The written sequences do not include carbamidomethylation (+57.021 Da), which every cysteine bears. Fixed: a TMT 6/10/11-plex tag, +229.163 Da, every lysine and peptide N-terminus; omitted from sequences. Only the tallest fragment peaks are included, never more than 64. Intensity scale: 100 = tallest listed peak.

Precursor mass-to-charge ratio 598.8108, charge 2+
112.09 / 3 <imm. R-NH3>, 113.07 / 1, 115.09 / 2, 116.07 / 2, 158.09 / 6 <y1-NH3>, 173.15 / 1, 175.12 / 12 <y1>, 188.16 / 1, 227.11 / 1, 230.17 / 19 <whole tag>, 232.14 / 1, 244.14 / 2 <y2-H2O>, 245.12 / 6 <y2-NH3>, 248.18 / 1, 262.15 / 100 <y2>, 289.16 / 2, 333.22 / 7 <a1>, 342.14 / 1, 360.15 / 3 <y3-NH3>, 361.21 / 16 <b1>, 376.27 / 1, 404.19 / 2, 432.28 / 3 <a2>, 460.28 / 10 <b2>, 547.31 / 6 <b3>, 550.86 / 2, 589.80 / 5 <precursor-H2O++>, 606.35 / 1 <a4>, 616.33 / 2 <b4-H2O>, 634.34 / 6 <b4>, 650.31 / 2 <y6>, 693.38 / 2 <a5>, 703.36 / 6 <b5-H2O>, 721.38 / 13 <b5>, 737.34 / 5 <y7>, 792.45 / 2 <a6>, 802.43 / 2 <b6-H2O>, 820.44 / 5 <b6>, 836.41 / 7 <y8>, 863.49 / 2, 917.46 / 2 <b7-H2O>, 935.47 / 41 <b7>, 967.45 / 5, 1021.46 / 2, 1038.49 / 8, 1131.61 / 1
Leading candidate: MVSSSVDSR - almost certain
Calculated monoisotopic mass: 1195.6070 Da
Intensity explained: 89%
Cleavages seen: 8 of 8
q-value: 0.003
Peptide ends: one end was not made by the enzyme
Order taken from the database: none

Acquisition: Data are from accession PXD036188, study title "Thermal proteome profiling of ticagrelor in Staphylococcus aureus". Sampled organism(s): Staphylococcus aureus. Experimental condition: tmt mix: ticagrelor doses and temperatures (2D thermal proteome profiling). Digestion protease: trypsin. Note that the instrument was Q Exactive.